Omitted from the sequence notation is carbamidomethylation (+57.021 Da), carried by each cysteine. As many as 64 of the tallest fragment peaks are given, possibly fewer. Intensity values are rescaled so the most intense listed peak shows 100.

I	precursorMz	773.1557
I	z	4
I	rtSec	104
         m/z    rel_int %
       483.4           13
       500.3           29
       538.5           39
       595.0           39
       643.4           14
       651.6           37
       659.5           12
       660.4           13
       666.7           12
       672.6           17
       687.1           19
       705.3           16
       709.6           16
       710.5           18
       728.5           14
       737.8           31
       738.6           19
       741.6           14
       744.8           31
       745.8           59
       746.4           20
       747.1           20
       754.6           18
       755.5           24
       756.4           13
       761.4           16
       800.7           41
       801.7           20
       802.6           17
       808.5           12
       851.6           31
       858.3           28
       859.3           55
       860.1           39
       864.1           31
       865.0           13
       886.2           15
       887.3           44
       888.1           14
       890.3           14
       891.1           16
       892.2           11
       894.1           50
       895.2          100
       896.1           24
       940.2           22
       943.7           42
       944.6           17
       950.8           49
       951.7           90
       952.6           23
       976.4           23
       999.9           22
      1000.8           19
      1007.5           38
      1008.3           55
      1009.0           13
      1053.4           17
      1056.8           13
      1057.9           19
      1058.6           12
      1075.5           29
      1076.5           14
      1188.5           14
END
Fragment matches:
710.5	y13 2+
745.8	y14 2+
859.3	y16 2+
895.2	y17 2+
951.7	y18 2+
1008.3	y19 2+
1057.9	y20 2+
500.3	b5
660.4	b6
761.4	b7
976.4	b9
1075.5	b10
1188.5	b11
800.7	b15 2+
1053.4	b20 2+
1076.5	b10 isotope
Putative peptide: ANSNICTSQVLLANIASLYAVYH(+15.99)GPVGLK
Match probability: 0.35
Not ruled out: ANSNICTSQVLLANIASLYAVYHGP(+15.99)VGLK (0.35); other (0.30)
Observed mass: 3088.594 Da

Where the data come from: Proteolytic enzyme: trypsin. Instrument of acquisition: LTQ Orbitrap Velos. Fragments were measured at unit resolution, so match them within 0.5 m/z.